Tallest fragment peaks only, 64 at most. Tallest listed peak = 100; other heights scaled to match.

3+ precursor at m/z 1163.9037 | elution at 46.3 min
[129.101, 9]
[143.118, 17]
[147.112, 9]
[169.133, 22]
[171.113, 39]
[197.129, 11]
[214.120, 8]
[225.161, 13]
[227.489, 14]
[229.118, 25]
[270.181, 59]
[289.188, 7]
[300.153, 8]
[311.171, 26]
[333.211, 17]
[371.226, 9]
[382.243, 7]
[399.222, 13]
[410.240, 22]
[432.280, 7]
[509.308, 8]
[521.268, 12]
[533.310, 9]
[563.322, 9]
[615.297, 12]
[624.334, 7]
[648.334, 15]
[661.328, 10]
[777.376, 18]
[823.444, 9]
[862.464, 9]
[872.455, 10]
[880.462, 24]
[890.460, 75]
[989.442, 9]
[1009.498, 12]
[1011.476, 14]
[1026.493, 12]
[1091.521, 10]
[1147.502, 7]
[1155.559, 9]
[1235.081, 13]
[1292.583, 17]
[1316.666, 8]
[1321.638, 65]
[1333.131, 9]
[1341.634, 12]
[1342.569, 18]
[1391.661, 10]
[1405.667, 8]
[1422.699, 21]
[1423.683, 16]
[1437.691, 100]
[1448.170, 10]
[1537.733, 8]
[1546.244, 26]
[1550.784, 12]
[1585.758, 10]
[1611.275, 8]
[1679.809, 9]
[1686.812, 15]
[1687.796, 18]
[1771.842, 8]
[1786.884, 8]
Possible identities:
- GLVEPVNVVDNGDGTHTVTYTPSQEGPYMVSVK (confidence 99%)
Calculated mass: 3488.6770 Da | Bond coverage: 17 of 32 | Source protein: Filamin B (FLNB, E1BKX7) | Location: 1495-1527 | Organism: Bos taurus
Labelled peaks: {"129.101": "y1-H2O+", "143.118": "a2+", "147.112": "y1+", "169.133": "PV-CO internal", "171.113": "b2+", "197.129": "PV internal", "214.120": "VN internal", "229.118": "VE internal", "270.181": "b3+", "311.171": "PVN internal", "333.211": "y3+", "371.226": "a4+", "399.222": "b4+", "410.240": "PVNV internal", "432.280": "y4+", "509.308": "PVNVV internal", "563.322": "y5+", "624.334": "PVNVVD internal", "661.328": "y12++", "823.444": "y7+", "862.464": "y8-H2O+", "880.462": "y8+", "1009.498": "y9+", "1091.521": "y20++", "1321.638": "y12+", "1333.131": "y25-NH3++", "1341.634": "y25++", "1405.667": "y13-NH3+", "1422.699": "y13+", "1448.170": "y27++", "1537.733": "y29-NH3++", "1546.244": "y29++", "1585.758": "y14+", "1686.812": "y15+", "1687.796": "b17-NH3+", "1786.884": "b18-NH3+"}

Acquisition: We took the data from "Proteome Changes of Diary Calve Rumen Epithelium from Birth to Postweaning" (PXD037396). The sample was taken from Bos taurus. Sample conditions: strain: Holstein; material: rumen epithelium. Proteolytic enzyme: trypsin. MS instrument: Q Exactive HF | fragmentation: HCD.